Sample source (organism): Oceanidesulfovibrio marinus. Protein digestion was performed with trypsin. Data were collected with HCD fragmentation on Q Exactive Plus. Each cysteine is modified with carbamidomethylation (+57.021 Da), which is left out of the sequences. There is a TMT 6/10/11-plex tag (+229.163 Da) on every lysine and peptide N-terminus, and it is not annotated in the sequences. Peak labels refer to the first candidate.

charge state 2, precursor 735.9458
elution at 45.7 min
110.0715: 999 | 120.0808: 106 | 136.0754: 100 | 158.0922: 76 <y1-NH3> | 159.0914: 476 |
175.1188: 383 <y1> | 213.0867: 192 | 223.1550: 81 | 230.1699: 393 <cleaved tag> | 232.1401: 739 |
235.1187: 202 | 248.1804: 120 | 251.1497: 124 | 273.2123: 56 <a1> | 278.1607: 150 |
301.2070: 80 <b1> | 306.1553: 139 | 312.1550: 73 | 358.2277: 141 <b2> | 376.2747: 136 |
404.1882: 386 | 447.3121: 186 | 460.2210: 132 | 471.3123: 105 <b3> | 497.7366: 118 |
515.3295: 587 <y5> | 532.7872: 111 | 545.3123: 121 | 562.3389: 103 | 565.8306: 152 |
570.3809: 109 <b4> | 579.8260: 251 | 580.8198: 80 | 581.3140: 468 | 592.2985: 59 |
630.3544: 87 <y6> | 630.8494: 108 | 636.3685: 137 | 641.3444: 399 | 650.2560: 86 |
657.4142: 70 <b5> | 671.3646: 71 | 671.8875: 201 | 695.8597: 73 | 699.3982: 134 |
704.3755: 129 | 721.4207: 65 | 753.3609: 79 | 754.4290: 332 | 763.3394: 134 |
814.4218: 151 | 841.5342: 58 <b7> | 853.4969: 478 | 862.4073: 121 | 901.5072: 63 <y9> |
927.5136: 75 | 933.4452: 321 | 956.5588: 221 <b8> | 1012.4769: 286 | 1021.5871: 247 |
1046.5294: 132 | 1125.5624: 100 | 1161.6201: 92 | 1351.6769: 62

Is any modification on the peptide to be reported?
Yes, the following: deamidation on N8.

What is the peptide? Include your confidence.
AGLVSIAN[Deamidated]GGLLR
Estimated confidence: very high, 99%
Other possibilities: none